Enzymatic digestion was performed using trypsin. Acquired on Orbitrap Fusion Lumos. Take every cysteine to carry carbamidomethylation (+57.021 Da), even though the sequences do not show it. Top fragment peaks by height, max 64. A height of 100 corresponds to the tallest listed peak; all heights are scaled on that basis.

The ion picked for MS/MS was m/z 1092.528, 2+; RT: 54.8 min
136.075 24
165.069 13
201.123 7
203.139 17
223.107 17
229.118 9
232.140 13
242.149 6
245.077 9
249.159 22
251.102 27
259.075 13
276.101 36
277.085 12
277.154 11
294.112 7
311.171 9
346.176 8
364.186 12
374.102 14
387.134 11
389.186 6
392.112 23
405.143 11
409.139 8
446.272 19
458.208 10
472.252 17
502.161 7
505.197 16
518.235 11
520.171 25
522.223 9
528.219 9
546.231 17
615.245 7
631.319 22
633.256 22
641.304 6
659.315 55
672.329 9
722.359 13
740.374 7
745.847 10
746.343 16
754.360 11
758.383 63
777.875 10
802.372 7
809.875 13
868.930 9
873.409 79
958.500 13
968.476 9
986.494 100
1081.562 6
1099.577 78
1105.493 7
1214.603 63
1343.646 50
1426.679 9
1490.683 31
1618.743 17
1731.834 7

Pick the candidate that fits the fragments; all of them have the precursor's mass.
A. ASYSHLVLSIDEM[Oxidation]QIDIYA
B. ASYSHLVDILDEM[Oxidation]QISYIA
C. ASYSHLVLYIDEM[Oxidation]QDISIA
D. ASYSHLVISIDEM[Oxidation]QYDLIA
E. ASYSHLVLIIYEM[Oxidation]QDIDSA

Candidate B, ASYSHLVDILDEM[Oxidation]QISYIA. b and y ions matched to peaks: 6 for A, 16 for B, 5 for C, 7 for D and 4 for E.

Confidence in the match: high
Explained peaks:
| m/z | ion |
|---|---|
| 203.139 | y2+ |
| 1426.679 | y12+ |
| 546.231 | b5+ |
| 659.315 | b6+ |
| 758.383 | b7+ |
| 873.409 | b8+ |
| 986.494 | b9+ |
| 1099.577 | b10+ |
| 1214.603 | b11+ |
| 1343.646 | b12+ |
| 672.329 | b12++ |
| 1490.683 | b13+ |
| 745.847 | b13++ |
| 1618.743 | b14+ |
| 809.875 | b14++ |
| 1731.834 | b15+ |
| 528.219 | b5-H2O+ |
| 641.304 | b6-H2O+ |
| 740.374 | b7-H2O+ |
| 968.476 | b9-H2O+ |
| 1081.562 | b10-H2O+ |
| 518.235 | a5+ |
| 631.319 | a6+ |
| 958.500 | a9+ |
| 201.123 | int(IS) |
| 223.107 | int(SY-CO) |
| 229.118 | int(DI) |
| 242.149 | int(QI) |
| 245.077 | int(DE) |
| 249.159 | int(YI-CO) |
| 251.102 | int(SY) |
| 259.075 | int(EM[Oxidation]-H2O) |
| 276.101 | int(M[Oxidation]Q) |
| 277.085 | int(EM[Oxidation]) |
| 277.154 | int(YI) |
| 346.176 | int(ISY-H2O) |
| 364.186 | int(ISY) |
| 374.102 | int(DEM[Oxidation]-H2O) |
| 387.134 | int(EM[Oxidation]Q-H2O) |
| 389.186 | int(M[Oxidation]QI) |
| 392.112 | int(DEM[Oxidation]) |
| 405.143 | int(EM[Oxidation]Q) |
| 505.197 | int(LDEM[Oxidation]) |
| 520.171 | int(DEM[Oxidation]Q) |
| 136.075 | immonium Y |
| 746.343 | b13++ iso1 |